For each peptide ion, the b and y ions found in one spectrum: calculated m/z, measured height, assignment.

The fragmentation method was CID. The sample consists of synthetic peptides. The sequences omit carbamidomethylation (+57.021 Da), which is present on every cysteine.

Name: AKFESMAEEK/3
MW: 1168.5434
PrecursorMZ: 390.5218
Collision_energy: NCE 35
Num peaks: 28
138.581 1 y2++
147.113 3 y1+
174.108 1 b3++
200.139 4 b2+
203.103 1 y3++
238.621 20 y4++
238.629 20 b4++
276.155 13 y2+
282.145 9 b5++
304.141 14 y5++
347.657 39 y6++
347.665 39 b6++
383.184 8 b7++
405.198 17 y3+
412.179 1 y7++
447.705 4 b8++
476.235 100 y4+
476.250 100 b4+
485.713 17 y8++
512.226 4 b9++
549.760 5 y9++
563.282 13 b5+
607.276 10 y5+
694.308 10 y6+
694.323 10 b6+
765.360 1 b7+
823.350 1 y7+
894.403 1 b8+

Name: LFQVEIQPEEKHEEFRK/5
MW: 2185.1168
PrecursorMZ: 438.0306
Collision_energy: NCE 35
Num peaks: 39
147.113 4 y1+
261.160 3 b2+
282.480 1 y6+++
290.166 1 y4++
303.214 1 y2+
325.179 3 y7+++
354.687 1 y5++
368.193 2 y8+++
389.218 11 b3+
423.217 6 y6++
443.558 6 y10+++
450.282 3 y3+
486.244 11 y11+++
487.264 2 y7++
488.287 14 b4+
493.593 1 b12+++
523.939 100 y12+++
536.607 1 b13+++
566.953 20 y13+++
579.325 1 y4+
579.621 1 b14+++
616.307 2 y9++
617.329 8 b5+
628.644 2 b15+++
642.662 1 y15+++
664.833 7 y10++
671.356 1 b11++
680.678 1 b16+++
691.685 1 y16+++
708.367 1 y5+
730.413 2 b6+
739.886 1 b12++
785.405 1 y12++
804.407 1 b13++
845.426 1 y6+
858.472 1 b7+
942.462 1 b15++
1037.024 1 y16++
1084.567 1 b9+

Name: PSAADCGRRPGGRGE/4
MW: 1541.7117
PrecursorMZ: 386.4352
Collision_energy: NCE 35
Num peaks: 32
185.092 2 b2+
238.117 1 y5++
243.465 1 y7+++
256.129 1 b3+
286.643 1 y6++
295.499 1 y8+++
314.506 1 y9+++
324.487 2 b9+++
327.166 1 b4+
361.183 2 y3+
367.849 59 y10+++
375.845 1 b11+++
394.853 1 b12+++
406.191 1 y11+++
408.177 1 b8++
418.204 1 y4+
429.871 4 y12+++
442.193 9 b5+
446.886 1 b13+++
453.550 48 y13+++
465.893 1 b14+++
475.226 1 y5+
482.560 100 y14+++
486.227 13 b9++
551.270 1 y10++
572.279 1 y6+
591.775 1 b12++
602.224 1 b6+
608.784 1 y11++
679.821 1 y13++
698.337 1 b14++
815.346 1 b8+

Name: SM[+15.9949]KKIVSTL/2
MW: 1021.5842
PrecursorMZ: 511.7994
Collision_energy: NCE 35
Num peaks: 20
233.150 46 y2+
235.075 27 b2+
246.136 1 b4++
320.182 25 y3+
352.212 10 b6++
363.170 11 b3+
394.766 17 y7++
395.728 20 b7++
419.250 18 y4+
446.252 78 b8++
468.283 22 y8++
491.265 15 b4+
532.334 4 y5+
604.349 31 b5+
660.429 38 y6+
703.417 100 b6+
788.524 79 y7+
790.449 46 b7+
891.497 6 b8+
935.559 1 y8+

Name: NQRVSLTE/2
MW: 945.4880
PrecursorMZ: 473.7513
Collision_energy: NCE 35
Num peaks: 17
148.060 21 y1+
243.109 5 b2+
249.108 68 y2+
293.159 3 b5++
349.701 4 b6++
362.192 17 y3+
399.210 45 b3+
400.225 98 b7++
416.730 19 y7++
449.224 16 y4+
498.278 36 b4+
548.293 21 y5+
585.310 28 b5+
698.394 100 b6+
704.394 26 y6+
799.442 61 b7+
832.452 4 y7+